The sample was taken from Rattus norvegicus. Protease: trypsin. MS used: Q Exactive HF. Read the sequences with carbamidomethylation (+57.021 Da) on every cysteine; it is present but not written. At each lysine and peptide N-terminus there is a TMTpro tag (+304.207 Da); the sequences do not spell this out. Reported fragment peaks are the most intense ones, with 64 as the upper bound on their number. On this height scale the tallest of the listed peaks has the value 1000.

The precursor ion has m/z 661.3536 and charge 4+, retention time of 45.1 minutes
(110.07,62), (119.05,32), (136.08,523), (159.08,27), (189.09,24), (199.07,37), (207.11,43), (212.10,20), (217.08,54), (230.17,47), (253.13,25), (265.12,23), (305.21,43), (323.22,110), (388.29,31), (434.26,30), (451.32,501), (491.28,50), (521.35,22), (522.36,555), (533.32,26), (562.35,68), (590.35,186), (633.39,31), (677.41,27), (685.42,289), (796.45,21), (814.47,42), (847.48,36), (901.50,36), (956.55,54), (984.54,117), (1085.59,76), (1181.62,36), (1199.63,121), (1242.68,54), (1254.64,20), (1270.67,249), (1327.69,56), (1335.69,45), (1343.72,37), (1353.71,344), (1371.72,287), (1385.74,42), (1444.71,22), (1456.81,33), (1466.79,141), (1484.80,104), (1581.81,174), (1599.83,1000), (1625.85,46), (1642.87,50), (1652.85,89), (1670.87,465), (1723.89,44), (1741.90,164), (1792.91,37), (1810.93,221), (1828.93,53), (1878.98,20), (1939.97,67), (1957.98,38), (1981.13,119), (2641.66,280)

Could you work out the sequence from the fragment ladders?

Taking the precursor at m/z 661.3536 with its charge of 4+, we get a neutral mass of 2641.385 Da.

y series | from C-terminus | start H2O + H+ (19.018):
y1 451.32: +432.30 = K(+304.21)
y2 522.36: +71.04 = A
y3 685.42: +163.06 = Y
y4 814.47: +129.05 = E
y5 901.50: +87.03 = S
Intact peptide (MH+) less the final y ion: 1740.89 = a stretch of undetermined residues

b series, reading in from the N-terminus, initial value a proton (1.007):
b? 847.48: +846.47 = a stretch of undetermined residues
b? 984.54: +137.06 = H
b? 1085.59: +101.05 = T
b? 1199.63: +114.04 = N
b? 1270.67: +71.04 = A
b? 1371.72: +101.05 = T
b? 1484.80: +113.08 = L/I
b? 1599.83: +115.03 = D
b? 1670.87: +71.04 = A
b? 1741.90: +71.03 = A
b? 1828.93: +87.03 = S
b? 1957.98: +129.05 = E
Step from the final b ion to the whole peptide (MH+ - H2O): 666.40 = a stretch of undetermined residues

From these steps alone: [gap 846.47]HTNATLDAASEYAK. L is written for L/I.

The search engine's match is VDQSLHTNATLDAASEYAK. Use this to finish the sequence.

(+304.21)-VDQSL accounts for the 846.47 gap (calc. 846.477).
Calculated mass 2641.384 Da; observed 2641.385 Da.

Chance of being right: 99%
Annotation: y1 +K at 451.32 | y2 +A at 522.36 | y3 +Y at 685.42 | y4 +E at 814.47 | y5 +S at 901.50 | b5 at 847.48 | b6 +H at 984.54 | b7 +T at 1085.59 | b8 +N at 1199.63 | b9 +A at 1270.67 | b10 +T at 1371.72 | b11 +L at 1484.80 | b12 +D at 1599.83 | b13 +A at 1670.87 | b14 +A at 1741.90 | b15 +S at 1828.93 | b16 +E at 1957.98 | y4-H2O at 796.45 | b8-H2O at 1181.62 | b10-H2O at 1353.71 | b11-H2O at 1466.79 | b12-H2O at 1581.81 | b13-H2O at 1652.85 | b14-H2O at 1723.89 | b15-H2O at 1810.93 | b16-H2O at 1939.97 | a6 at 956.55 | a9 at 1242.68 | a10 at 1343.72 | a11 at 1456.81 | a13 at 1642.87 | int. AS at 159.08 | int. SE-CO at 189.09 | int. SE-H2O at 199.07 | int. SE at 217.08 | imm. H at 110.07 | imm. Y at 136.08 | cleaved tag at 305.21